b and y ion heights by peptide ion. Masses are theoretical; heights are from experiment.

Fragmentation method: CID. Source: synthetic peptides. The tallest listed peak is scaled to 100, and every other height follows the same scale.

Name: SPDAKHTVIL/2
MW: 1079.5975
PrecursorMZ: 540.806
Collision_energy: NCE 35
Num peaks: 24
185.092 3 b2+
245.186 18 y2+
250.129 1 b5++
291.684 1 y5++
300.119 4 b3+
344.254 1 y3+
369.182 3 b7++
371.156 7 b4+
391.250 1 y7++
418.717 35 b8++
445.302 1 y4+
448.764 12 y8++
475.259 100 b9++
497.290 5 y9++
499.251 3 b5+
582.361 2 y5+
636.310 1 b6+
710.456 3 y6+
737.358 4 b7+
781.493 3 y7+
836.426 34 b8+
896.520 3 y8+
949.510 3 b9+
993.573 1 y9+

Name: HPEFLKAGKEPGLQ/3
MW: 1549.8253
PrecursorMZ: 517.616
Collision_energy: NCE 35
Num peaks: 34
147.076 4 y1+
235.119 18 b2+
256.119 1 b4++
260.160 3 y2+
312.661 1 b5++
317.182 1 y3+
364.162 1 b3+
376.708 2 b6++
400.219 15 y8++
412.227 6 b7++
414.235 22 y4+
440.737 1 b8++
464.267 9 y9++
504.785 3 b9++
520.809 1 y10++
543.277 2 y5+
569.306 5 b10++
594.343 10 y11++
624.314 26 b5+
646.343 5 b12++
658.864 22 y12++
671.372 5 y6+
702.885 52 b13++
707.390 100 y13++
728.394 24 y7+
752.409 10 b6+
799.431 37 y8+
823.446 1 b7+
880.468 1 b8+
927.526 3 y9+
1008.562 1 b9+
1040.610 1 y10+
1137.605 1 b10+
1187.678 1 y11+

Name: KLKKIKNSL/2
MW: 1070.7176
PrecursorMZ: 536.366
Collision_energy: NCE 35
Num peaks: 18
219.134 3 y2+
242.186 39 b2+
333.177 25 y3+
351.729 3 y6++
370.281 43 b3+
415.777 7 y7++
427.303 41 b7++
461.272 49 y4+
470.819 81 b8++
472.319 65 y8++
498.376 47 b4+
574.356 60 y5+
611.460 49 b5+
702.451 90 y6+
739.555 44 b6+
830.546 100 y7+
853.598 2 b7+
943.630 95 y8+

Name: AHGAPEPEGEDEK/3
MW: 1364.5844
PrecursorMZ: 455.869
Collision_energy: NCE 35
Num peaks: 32
147.113 1 y1+
169.085 1 b4++
209.103 1 b2+
217.611 4 b5++
260.616 1 y4++
266.125 1 b3+
276.155 3 y2+
282.132 16 b6++
289.127 2 y5++
330.659 4 b7++
337.162 5 b4+
353.648 1 y6++
391.182 1 y3+
395.180 11 b8++
402.175 100 y7++
423.691 2 b9++
434.215 2 b5+
488.212 1 b10++
515.222 1 y9++
520.225 1 y4+
545.725 3 b11++
550.741 1 y10++
563.257 43 b6+
577.246 16 y5+
579.251 1 y11++
610.247 1 b12++
660.310 1 b7+
706.289 4 y6+
789.353 1 b8+
803.342 12 y7+
846.374 1 b9+
932.384 1 y8+

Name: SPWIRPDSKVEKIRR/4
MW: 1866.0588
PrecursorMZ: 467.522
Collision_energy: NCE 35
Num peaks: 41
166.114 1 y2++
175.119 1 y1+
185.092 3 b2+
222.656 1 y3++
267.508 1 y6+++
286.703 3 y4++
310.207 1 y7+++
320.682 1 b5++
331.220 1 y2+
339.217 24 y8+++
351.224 1 y5++
369.208 1 b6++
371.171 2 b3+
377.560 1 y9+++
400.759 3 y6++
409.910 1 y10+++
426.722 1 b7++
432.563 1 b11+++
444.304 1 y3+
461.944 2 y11+++
470.238 1 b8++
475.261 1 b12+++
484.255 1 b4+
499.639 27 y12+++
508.322 4 y8++
534.285 1 b9++
561.665 100 y13+++
572.399 1 y4+
583.819 1 b10++
594.016 9 y14+++
614.362 4 y10++
640.357 1 b5+
648.341 1 b11++
701.442 1 y5+
712.388 1 b12++
737.409 1 b6+
800.510 1 y6+
846.981 1 b14++
852.436 3 b7+
928.605 1 y7+
1067.563 1 b9+

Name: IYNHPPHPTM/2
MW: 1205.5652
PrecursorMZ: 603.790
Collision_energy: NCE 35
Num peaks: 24
251.106 5 y2+
277.155 8 b2+
313.158 15 b5++
340.165 6 y6++
348.159 37 y3+
391.198 10 b3+
408.695 2 y7++
430.214 8 b7++
465.716 17 y8++
478.741 9 b8++
485.218 7 y4+
528.257 55 b4+
529.264 49 b9++
547.248 42 y9++
582.270 30 y5+
625.309 5 b5+
679.323 100 y6+
722.362 2 b6+
816.382 12 y7+
859.421 82 b7+
930.425 16 y8+
956.474 3 b8+
1057.521 1 b9+
1093.488 3 y9+

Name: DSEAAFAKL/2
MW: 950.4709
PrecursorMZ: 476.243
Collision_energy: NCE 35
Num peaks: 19
132.102 1 y1+
203.066 16 b2+
260.197 45 y2+
275.173 1 y5++
331.234 28 y3+
332.109 21 b3+
375.213 9 y7++
403.146 34 b4+
410.695 72 b8++
418.729 21 y8++
474.183 1 b5+
478.302 1 y4+
549.340 57 y5+
620.377 66 y6+
621.251 56 b6+
692.289 77 b7+
749.419 33 y7+
820.384 100 b8+
836.451 1 y8+

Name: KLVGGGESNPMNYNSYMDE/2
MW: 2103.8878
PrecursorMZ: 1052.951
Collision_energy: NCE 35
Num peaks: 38
341.255 4 b3+
394.128 8 y3+
398.276 1 b4+
455.298 1 b5+
470.248 1 b10++
512.319 2 b6+
535.769 1 b11++
557.191 9 y4+
641.362 10 b7+
644.223 8 y5+
674.322 1 b13++
728.394 11 b8+
731.343 2 b14++
758.266 17 y6+
774.859 8 b15++
842.437 100 b9+
856.391 19 b16++
921.329 45 y7+
921.911 45 b17++
939.489 3 b10+
979.425 50 b18++
1035.372 43 y8+
1070.530 28 b11+
1166.413 3 y9+
1184.573 38 b12+
1263.466 78 y10+
1347.636 37 b13+
1377.509 7 y11+
1461.679 21 b14+
1464.541 5 y12+
1548.711 15 b15+
1593.583 1 y13+
1650.605 1 y14+
1707.626 1 y15+
1711.774 13 b16+
1764.648 9 y16+
1842.815 1 b17+
1863.716 2 y17+